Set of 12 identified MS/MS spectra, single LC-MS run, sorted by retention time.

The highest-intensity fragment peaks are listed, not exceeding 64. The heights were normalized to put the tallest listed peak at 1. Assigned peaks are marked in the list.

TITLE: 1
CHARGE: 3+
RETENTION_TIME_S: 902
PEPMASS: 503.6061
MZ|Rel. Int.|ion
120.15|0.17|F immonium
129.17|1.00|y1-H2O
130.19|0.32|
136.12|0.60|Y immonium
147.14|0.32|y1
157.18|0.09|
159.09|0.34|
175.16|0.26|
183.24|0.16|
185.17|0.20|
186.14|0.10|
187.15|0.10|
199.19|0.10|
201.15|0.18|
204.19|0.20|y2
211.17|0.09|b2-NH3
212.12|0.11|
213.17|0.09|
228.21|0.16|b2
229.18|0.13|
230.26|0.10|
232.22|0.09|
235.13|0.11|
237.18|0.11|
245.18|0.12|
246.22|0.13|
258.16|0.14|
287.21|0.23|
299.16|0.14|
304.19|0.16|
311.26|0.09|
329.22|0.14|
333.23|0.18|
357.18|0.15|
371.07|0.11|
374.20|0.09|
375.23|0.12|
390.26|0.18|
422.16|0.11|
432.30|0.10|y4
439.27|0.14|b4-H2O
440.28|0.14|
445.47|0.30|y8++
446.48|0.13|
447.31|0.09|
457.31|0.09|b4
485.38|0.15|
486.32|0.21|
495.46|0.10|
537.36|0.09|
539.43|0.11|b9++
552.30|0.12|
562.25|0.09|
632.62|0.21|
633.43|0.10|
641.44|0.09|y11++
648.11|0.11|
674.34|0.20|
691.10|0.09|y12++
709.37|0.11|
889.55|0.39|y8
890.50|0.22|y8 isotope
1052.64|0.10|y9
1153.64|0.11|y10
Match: KVQTYPGRFPMGK, confident, 99%
Calculated mass: 1507.7970 Da
Mass error: -0.3 ppm
From protein: Glycerophosphodiester phosphodiesterase, periplasmic (glpQ, P09394)
Residues the ladder does not order: P6-F9, P10-M11

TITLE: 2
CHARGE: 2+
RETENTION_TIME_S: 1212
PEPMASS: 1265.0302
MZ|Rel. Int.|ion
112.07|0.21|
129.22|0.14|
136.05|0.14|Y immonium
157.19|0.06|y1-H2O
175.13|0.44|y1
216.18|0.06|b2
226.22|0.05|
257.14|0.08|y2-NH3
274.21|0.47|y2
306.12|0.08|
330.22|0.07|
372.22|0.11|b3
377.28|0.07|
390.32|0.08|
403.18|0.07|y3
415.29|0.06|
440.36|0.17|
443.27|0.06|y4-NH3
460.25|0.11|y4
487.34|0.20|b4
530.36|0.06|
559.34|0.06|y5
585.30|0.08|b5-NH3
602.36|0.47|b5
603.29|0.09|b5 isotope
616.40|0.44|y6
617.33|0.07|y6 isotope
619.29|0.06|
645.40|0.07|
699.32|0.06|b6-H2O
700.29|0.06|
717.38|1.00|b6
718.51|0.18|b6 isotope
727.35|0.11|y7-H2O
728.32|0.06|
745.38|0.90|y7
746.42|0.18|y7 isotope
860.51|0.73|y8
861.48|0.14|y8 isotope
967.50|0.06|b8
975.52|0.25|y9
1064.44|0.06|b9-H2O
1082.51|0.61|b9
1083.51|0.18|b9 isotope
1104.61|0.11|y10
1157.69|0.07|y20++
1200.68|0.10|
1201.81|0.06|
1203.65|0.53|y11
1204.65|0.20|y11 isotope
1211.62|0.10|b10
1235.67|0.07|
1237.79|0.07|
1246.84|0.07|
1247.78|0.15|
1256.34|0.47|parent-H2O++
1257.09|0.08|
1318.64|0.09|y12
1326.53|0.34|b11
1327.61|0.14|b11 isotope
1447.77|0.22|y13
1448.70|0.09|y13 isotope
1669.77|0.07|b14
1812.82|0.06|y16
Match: SKRDDDSYDEDVEDDEGVGEVR, confident, 99%
Calculated mass: 2528.0423 Da
Mass error: +1.4 ppm
From protein: Cell division protein ZipA (zipA, Q8X492)
Residues the ladder does not order: S1-K2, S7-Y8

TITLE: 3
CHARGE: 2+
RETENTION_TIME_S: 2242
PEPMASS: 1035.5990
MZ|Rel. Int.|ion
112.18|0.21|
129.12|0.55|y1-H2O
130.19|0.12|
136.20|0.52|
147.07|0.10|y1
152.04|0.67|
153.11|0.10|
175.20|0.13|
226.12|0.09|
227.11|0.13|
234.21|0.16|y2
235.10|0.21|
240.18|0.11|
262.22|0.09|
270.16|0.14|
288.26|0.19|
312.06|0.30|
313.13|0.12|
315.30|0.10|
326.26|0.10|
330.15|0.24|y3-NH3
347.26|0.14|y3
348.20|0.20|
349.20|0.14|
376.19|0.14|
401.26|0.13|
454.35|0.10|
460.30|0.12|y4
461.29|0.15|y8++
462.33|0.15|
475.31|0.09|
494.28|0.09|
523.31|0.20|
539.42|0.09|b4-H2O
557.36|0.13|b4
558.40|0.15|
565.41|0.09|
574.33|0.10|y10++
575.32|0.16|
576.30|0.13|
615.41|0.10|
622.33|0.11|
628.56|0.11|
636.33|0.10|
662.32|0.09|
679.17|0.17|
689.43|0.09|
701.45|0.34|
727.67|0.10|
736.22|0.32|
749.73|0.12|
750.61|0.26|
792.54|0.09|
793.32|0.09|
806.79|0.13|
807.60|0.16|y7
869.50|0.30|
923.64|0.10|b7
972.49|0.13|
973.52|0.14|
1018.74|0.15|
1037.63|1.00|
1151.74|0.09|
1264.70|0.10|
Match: LEKWQTHLINPHIILSK, fairly confident, 90%
Calculated mass: 2069.1786 Da
Mass error: +2.3 ppm
From protein: Ribosome-associated factor Y (yfiA, P0AD51)
Residues the ladder does not order: L1-W4, Q5-H7, P11-I13

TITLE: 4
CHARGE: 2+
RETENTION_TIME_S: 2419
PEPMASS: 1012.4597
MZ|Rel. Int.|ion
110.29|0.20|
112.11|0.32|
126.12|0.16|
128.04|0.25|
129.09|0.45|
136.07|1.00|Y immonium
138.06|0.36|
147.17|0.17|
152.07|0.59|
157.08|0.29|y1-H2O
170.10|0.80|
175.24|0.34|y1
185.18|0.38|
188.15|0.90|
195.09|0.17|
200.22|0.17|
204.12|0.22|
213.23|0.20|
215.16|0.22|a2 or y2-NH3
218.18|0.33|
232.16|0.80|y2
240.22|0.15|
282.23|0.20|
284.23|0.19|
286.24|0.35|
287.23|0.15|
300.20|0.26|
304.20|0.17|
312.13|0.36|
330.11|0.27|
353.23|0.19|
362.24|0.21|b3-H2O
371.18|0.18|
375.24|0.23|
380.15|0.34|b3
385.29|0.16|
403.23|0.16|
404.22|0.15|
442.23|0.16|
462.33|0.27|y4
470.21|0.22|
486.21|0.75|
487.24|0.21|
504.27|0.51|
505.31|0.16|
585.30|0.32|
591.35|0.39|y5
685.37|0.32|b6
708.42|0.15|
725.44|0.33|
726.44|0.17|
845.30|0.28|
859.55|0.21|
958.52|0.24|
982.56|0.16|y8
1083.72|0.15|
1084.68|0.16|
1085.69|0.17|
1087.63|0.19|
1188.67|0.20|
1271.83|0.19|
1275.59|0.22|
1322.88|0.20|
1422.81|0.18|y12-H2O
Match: ELHGM(+15.99)TEEVYLDEMVGR, fairly confident, 90%
Calculated mass: 2022.9027 Da
Mass error: +1.1 ppm
From protein: Inducible lysine decarboxylase (cadA, P0A9H4)
Residues the ladder does not order: E1-H3, G4-T6, E7-V9, Y10-D12, M14-V15

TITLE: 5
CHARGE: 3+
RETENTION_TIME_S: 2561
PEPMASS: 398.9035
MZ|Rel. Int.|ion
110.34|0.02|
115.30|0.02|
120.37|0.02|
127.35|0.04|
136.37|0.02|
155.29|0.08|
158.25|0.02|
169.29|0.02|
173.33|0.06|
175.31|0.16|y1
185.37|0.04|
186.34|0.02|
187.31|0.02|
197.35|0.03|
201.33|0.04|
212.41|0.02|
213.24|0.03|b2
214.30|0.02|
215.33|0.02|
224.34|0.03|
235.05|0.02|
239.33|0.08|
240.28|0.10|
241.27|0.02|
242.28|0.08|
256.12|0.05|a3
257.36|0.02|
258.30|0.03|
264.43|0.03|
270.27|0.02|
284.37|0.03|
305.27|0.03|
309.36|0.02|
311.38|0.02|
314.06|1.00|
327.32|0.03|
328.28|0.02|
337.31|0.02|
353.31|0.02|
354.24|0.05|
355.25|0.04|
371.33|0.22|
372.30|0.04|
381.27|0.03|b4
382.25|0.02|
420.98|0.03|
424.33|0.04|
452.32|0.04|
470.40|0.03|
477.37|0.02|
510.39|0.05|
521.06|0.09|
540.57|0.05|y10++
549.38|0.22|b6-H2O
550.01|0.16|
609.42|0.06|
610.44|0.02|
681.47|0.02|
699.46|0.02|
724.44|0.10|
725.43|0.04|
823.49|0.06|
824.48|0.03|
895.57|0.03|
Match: DPAPVSLARLR, fairly confident, 90%
Calculated mass: 1193.6881 Da
Mass error: +0.5 ppm
Residues the ladder does not order: A3-P4, V5-L10

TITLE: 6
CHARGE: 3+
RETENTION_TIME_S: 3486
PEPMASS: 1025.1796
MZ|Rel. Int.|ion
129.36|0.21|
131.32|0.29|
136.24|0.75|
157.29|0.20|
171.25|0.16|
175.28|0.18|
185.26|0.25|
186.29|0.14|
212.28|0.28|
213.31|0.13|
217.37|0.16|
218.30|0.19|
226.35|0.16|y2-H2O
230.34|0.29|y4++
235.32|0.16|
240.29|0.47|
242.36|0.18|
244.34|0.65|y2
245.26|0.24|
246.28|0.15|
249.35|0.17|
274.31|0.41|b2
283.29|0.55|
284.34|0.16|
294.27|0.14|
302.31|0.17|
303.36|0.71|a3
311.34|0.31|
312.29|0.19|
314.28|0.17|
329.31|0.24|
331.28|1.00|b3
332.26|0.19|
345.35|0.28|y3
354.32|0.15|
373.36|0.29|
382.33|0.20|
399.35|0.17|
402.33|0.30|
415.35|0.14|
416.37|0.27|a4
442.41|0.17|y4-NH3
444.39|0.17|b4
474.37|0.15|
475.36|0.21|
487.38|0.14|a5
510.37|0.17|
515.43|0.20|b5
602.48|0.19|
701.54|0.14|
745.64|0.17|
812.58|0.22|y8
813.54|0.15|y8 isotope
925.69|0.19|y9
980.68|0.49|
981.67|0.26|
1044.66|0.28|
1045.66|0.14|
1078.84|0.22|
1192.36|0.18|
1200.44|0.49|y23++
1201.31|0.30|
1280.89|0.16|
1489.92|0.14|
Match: LC(+57.02)GIAC(+57.02)PFGAIEFSGSRPLDIPANANTPK, fairly confident, 90%
Calculated mass: 3072.5161 Da
Mass error: +0.3 ppm
From protein: Formate hydrogenlyase subunit 2 (hycB, P0AAK1)
Residues the ladder does not order: L1-C2, P7-D20, P22-A25, P28-K29

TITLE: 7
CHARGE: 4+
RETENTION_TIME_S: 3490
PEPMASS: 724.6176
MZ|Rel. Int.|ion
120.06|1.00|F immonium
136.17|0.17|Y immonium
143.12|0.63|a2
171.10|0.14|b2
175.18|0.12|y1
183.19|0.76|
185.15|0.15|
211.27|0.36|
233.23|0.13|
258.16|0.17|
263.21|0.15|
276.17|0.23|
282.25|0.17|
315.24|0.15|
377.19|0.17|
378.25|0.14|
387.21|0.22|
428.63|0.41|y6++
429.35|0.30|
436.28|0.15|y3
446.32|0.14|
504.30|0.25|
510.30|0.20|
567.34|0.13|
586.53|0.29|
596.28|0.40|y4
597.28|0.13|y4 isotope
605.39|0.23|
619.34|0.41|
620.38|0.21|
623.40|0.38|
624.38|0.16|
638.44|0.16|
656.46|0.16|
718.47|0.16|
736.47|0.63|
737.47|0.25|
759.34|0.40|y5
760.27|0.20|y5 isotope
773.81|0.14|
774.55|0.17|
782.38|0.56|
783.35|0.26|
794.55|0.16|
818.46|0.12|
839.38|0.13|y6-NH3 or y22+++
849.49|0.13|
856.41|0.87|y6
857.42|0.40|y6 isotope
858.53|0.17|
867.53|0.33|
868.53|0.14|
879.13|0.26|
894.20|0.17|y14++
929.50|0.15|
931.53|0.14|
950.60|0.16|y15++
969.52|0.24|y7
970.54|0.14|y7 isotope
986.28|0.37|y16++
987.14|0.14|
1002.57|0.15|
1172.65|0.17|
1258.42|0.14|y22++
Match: GIPIATTTAVALAEHHDLDLPYC(+57.02)FNR, confident, 99%
Calculated mass: 2894.4385 Da
Mass error: +1.0 ppm
From protein: Orotate phosphoribosyltransferase (pyrE, Q8XD99)
Residues the ladder does not order: G1-I2, P3-I4, A5-V10, A13-D19, F24-N25

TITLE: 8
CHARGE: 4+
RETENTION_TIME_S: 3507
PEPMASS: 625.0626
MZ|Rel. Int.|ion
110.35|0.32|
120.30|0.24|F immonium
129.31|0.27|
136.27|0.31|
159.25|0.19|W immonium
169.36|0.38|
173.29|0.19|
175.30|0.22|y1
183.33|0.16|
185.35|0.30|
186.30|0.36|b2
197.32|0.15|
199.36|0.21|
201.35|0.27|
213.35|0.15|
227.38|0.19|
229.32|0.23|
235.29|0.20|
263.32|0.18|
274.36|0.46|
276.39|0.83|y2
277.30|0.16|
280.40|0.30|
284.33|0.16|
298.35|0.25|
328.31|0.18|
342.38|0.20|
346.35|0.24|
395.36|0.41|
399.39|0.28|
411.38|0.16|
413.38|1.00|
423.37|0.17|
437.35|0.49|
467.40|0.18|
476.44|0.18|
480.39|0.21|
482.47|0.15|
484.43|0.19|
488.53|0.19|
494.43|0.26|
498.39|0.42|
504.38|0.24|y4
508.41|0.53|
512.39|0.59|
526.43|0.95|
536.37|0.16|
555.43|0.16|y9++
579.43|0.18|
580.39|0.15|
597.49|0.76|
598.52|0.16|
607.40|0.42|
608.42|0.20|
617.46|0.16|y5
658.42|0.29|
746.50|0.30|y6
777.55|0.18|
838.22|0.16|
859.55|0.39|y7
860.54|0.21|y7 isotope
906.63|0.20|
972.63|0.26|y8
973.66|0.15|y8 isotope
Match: GQM(+15.99)SAPVHSSFGWHLIELLDTR, fairly confident, 90%
Calculated mass: 2496.2220 Da
Mass error: -0.3 ppm
From protein: Chaperone SurA (surA, P0ABZ8)
Residues the ladder does not order: G1-Q2, M3-W13, L19-D20

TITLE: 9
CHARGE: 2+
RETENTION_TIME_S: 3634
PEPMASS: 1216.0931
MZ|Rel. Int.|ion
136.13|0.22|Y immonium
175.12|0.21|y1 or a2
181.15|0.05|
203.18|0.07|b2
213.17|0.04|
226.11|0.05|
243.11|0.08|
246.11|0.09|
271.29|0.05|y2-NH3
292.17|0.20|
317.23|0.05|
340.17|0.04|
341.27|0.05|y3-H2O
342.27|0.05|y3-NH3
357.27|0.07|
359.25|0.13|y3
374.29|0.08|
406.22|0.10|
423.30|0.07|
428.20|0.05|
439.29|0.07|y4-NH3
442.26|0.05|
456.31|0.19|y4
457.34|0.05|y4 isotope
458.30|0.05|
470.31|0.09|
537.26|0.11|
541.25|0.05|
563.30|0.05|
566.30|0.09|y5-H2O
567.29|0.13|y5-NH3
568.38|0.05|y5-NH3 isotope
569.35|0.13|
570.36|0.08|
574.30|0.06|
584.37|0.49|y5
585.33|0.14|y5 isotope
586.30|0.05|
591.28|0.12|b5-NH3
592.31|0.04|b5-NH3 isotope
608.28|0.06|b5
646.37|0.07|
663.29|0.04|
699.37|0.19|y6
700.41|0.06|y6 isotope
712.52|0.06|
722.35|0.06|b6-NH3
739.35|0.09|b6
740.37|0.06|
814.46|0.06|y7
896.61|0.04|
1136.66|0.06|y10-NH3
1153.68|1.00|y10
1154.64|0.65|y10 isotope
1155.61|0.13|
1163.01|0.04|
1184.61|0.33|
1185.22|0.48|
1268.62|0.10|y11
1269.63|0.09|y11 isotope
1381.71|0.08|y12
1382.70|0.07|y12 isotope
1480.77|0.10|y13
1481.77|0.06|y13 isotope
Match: AMYQNMLVVIDPNQDDQPALR, confident, 99%
Calculated mass: 2430.1672 Da
Mass error: +1.8 ppm
From protein: Universal stress protein E (uspE, P0AAC2)
Residues the ladder does not order: A1-M2, Y3-N5, L7-V8, P12-Q14, A19-R21

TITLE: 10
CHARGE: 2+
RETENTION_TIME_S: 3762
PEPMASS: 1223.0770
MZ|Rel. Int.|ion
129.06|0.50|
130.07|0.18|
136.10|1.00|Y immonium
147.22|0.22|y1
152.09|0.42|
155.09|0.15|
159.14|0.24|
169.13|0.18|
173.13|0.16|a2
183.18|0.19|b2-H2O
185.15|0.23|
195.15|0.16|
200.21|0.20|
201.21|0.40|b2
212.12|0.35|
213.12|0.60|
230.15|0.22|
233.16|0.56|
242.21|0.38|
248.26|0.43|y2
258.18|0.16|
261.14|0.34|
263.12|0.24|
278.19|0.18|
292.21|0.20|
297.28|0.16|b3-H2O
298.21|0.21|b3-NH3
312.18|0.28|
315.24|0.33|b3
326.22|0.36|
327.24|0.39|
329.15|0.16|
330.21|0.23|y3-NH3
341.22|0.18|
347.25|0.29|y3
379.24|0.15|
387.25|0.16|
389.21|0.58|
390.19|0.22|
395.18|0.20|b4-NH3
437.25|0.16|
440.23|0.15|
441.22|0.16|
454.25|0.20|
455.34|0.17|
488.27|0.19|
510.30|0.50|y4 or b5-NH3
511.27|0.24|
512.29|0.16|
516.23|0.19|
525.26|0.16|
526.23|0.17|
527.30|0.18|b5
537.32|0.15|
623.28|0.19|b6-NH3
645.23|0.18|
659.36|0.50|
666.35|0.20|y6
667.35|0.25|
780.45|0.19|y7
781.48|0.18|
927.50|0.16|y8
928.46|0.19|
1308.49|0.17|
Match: AENPDIQQFEC(+57.02)SVFNGVYVTK, confident, 99%
Calculated mass: 2444.1318 Da
Mass error: +3.1 ppm
From protein: Amidophosphoribosyltransferase (purF, P0AG16)
Residues the ladder does not order: A1-E2, P4-D5, I6-V13, G16-Y18

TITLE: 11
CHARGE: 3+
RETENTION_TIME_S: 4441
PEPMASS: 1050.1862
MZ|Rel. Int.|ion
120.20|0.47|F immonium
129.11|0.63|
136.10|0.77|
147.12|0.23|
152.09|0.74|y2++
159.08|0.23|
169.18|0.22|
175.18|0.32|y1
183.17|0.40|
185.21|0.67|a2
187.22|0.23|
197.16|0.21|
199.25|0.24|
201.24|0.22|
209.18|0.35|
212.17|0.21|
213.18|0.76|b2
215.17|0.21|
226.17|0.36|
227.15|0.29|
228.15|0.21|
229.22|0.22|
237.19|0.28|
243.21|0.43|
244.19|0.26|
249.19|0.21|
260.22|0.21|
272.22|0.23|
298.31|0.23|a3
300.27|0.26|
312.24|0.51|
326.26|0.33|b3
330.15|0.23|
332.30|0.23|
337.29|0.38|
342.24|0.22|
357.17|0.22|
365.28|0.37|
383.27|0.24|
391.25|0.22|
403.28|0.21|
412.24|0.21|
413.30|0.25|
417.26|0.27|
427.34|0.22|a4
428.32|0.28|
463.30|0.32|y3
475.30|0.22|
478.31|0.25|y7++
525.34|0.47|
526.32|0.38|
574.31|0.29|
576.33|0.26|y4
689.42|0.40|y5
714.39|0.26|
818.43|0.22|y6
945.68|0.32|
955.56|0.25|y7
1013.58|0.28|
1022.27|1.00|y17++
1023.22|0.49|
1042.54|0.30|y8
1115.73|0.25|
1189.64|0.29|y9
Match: LVIEC(+57.02)TGM(+15.99)ADPGPIIQTFFSHEILC(+57.02)QR, fairly confident, 90%
Calculated mass: 3147.5191 Da
Mass error: +5.6 ppm
Residues the ladder does not order: L1-V2, E4-D10, P11-F18

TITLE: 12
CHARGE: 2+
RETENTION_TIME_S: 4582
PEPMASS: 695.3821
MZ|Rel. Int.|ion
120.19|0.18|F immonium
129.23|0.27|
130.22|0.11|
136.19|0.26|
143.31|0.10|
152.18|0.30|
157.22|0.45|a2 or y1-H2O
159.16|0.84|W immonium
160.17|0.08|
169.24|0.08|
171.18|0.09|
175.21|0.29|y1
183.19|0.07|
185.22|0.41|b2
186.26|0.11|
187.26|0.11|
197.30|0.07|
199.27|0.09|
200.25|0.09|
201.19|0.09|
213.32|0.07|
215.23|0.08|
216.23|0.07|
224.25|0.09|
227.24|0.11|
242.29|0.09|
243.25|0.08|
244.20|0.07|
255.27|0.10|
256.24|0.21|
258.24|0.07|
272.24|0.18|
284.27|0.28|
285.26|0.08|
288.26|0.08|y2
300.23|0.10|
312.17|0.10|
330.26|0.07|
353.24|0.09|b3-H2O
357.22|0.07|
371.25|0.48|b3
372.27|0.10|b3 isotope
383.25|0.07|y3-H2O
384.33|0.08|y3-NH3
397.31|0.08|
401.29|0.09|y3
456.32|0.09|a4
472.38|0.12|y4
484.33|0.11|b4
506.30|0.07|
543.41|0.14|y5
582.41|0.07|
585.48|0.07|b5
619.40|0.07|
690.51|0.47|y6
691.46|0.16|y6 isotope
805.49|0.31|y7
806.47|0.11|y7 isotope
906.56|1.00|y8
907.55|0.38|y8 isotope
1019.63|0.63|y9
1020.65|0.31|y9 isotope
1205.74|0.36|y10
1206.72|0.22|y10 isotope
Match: SPWLTDFAALLR, confident, 99%
Calculated mass: 1388.7452 Da
Mass error: +3.2 ppm
From protein: Protein TusB (tusB, Q8X885)
Residues the ladder does not order: S1-P2

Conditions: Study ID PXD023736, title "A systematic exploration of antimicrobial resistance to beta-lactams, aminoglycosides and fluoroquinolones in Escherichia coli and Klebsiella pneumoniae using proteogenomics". Organism(s): Escherichia coli. Overnight Mueller-Hinton II broth cultures pelleted; lysis in deoxycholate buffer with heat and sonication, reduction, alkylation, acetone precipitation, trypsin digestion; nano-LC C18 90-min gradient, Orbitrap Fusion Lumos DDA, HCD with ion trap MS/MS. Sample details: material: cell pellet; medium: Mueller-Hinton II broth; time: overnight culture. Digested with trypsin. Fragmentation by HCD; spectra measured on Orbitrap Fusion Lumos. Low-resolution MS/MS; allow 0.5 m/z on fragment masses.